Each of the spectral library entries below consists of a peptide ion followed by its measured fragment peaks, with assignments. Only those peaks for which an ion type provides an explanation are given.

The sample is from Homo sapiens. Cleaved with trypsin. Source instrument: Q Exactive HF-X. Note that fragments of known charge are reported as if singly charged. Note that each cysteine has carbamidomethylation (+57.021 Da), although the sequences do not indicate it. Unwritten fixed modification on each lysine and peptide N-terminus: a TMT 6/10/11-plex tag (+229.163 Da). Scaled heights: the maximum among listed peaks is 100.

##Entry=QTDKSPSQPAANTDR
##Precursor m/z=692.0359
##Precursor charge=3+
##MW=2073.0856
#Ion m/z, Int., assignment
112.0868, 1, R-NH3 immonium
158.0923, 1, y1-NH3
175.1190, 16, y1
230.1700, 8, whole tag
330.2333, 2, a1
358.2283, 4, b1
459.2765, 1, b2
574.3040, 9, b3
576.2737, 1, y5
647.3104, 1, y6
744.3633, 11, y7
872.4208, 1, y8
931.5609, 3, b4
990.5991, 4, a5
1018.5946, 7, b5
1056.5067, 6, y10
1143.5371, 2, y11
1174.6837, 2, a7
1184.6687, 1, b7-H2O
1202.6801, 5, b7
1302.7439, 7, a8
1312.7272, 3, b8-H2O
1330.7380, 15, b8
1498.8274, 4, b10
1500.7961, 12, y12
1569.8628, 2, b11
1615.8226, 1, y13
1683.9064, 2, b12
1716.8721, 4, y14
1882.9464, 2, b14-NH3
2074.0945, 100, precursor
Reliability: firm, 99%